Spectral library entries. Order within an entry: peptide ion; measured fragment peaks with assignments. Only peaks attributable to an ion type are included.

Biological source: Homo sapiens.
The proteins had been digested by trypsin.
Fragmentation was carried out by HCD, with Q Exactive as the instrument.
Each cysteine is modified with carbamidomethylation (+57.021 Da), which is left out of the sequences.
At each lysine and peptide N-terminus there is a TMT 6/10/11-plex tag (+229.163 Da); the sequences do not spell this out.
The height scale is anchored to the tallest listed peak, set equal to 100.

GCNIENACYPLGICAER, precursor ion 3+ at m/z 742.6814
133.043,13 imm. C(cam);
136.076,35 imm. Y;
158.092,8 y1-NH3;
175.119,22 y1;
183.149,15 internal PL-CO;
186.087,5 internal NA;
204.080,3 internal AC-CO;
211.144,6 internal PL;
226.082,7 internal EN-H2O;
230.170,30 whole tag;
232.075,5 internal AC;
244.092,6 internal EN;
268.165,14 internal PLG;
287.192,3 b1;
304.162,2 y2;
315.129,3 internal ENA;
331.143,3 internal GIC;
361.118,4 internal CAE;
375.198,4 y3;
381.250,3 internal PLGI;
419.228,3 a2;
447.222,11 b2;
458.239,5 y8++;
518.203,7 y4-NH3;
533.271,9 a3;
535.229,14 y4;
561.265,60 b3;
646.354,25 a4;
648.313,7 y5;
674.349,43 b4;
705.335,39 y6;
775.396,7 a5;
803.392,43 b5;
818.419,19 y7;
889.435,4 a6;
897.462,5 y8-H2O;
898.447,7 y8-NH3;
900.409,3 b6-NH3;
915.471,100 y8;
917.432,26 b6;
960.477,7 a7;
988.470,20 b7;
1078.536,20 y9;
1120.508,9 a8;
1148.501,11 b8;
1238.564,11 y10;
1309.607,4 y11;
1423.640,3 y12
Confidence: secure

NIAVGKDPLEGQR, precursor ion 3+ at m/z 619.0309
158.092,5 y1-NH3;
175.119,20 y1;
183.149,3 internal PL-CO;
186.087,5 internal GQ;
211.144,3 internal PL;
230.170,39 whole tag;
286.151,1 y2-NH3;
303.178,1 y2;
316.218,7 a1;
340.187,3 internal PLE;
343.172,2 y3-NH3;
344.213,23 b1;
360.199,25 y3;
429.301,9 a2;
457.297,17 b2;
489.240,2 y4;
500.339,2 a3;
521.346,3 b6++;
528.334,18 b3;
530.314,9 internal GKD;
570.345,5 b7-NH3++;
578.858,71 b7++;
602.325,1 y5;
613.027,1 precursor-H2O+++;
614.845,1 y9++;
627.404,10 b4;
629.382,4 internal VGKD;
681.369,2 y6-H2O;
682.352,9 y6-NH3;
683.927,4 b9++;
684.426,7 b5;
699.378,100 y6;
699.897,4 y11++;
748.446,7 b10++;
756.437,4 y12++;
1228.681,4 y9
Confidence: secure

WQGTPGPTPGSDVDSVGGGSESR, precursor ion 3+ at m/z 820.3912
155.081,12 internal PG;
175.119,18 y1;
230.170,44 whole tag;
262.151,22 y2;
353.182,5 internal TPGP;
357.140,38 internal PGSD;
416.249,10 b1;
544.307,24 b2;
571.234,11 internal PGSDVD;
592.268,7 y6;
601.328,36 b3;
649.290,53 y7;
674.382,34 a4;
684.364,10 b4-H2O;
702.378,100 b4;
748.357,19 y8;
835.390,54 y9;
856.447,34 b6;
950.421,38 y10;
1026.557,6 a8;
1049.490,19 y11;
1054.551,31 b8;
1308.568,11 y14;
1405.619,31 y15
Confidence: secure

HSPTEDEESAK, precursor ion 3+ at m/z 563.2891
159.076,2 internal SA;
184.118,9 b1++;
199.071,6 internal ES-H2O;
217.081,9 internal ES;
227.066,4 internal ED-H2O;
227.633,9 b2++;
230.170,80 whole tag;
231.097,4 internal TE;
241.082,7 internal EE-H2O;
245.077,14 internal ED;
259.092,4 internal EE;
276.160,8 b3++;
317.679,31 b4-H2O++;
326.685,16 b4++;
328.113,2 internal TED-H2O;
339.234,13 a1;
346.123,3 internal TED;
356.109,3 internal EDE-H2O;
367.229,62 b1;
374.118,3 internal EDE;
376.276,84 y1;
382.200,13 b5-H2O++;
391.205,14 b5++;
426.266,20 a2;
436.250,14 b2-H2O;
439.714,25 b6-H2O++;
443.177,13 internal PTED;
447.312,68 y2;
448.719,56 b6++;
454.261,84 b2;
513.239,9 b7++;
516.333,4 y3-H2O;
534.345,100 y3;
551.313,3 b3;
634.351,7 b4-H2O;
645.376,14 y4-H2O;
652.360,14 b4;
663.386,26 y4;
753.409,7 a5;
774.419,8 y5-H2O;
781.402,12 b5;
792.428,11 y5;
896.428,21 b6;
907.457,8 y6
Confidence: secure

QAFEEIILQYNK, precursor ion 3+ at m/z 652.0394
120.081,6 imm. F;
136.076,6 imm. Y;
199.181,4 internal II-CO;
227.175,2 internal II;
230.170,35 whole tag;
241.082,3 internal EE-H2O;
242.150,4 internal LQ;
259.092,3 internal EE;
330.233,3 a1;
358.229,10 b1;
376.276,21 y1;
401.271,2 a2;
429.266,16 b2;
473.292,5 y2-NH3;
490.319,31 y2;
548.340,3 a3;
576.335,16 b3;
636.357,2 y3-NH3;
677.379,4 a4;
705.377,30 b4;
763.429,2 y10++;
764.413,12 y4-NH3;
781.440,14 y4;
806.425,13 a5;
834.419,100 b5;
894.524,8 y5;
919.510,6 a6;
947.504,40 b6;
1032.596,1 a7;
1060.588,8 b7
Confidence: secure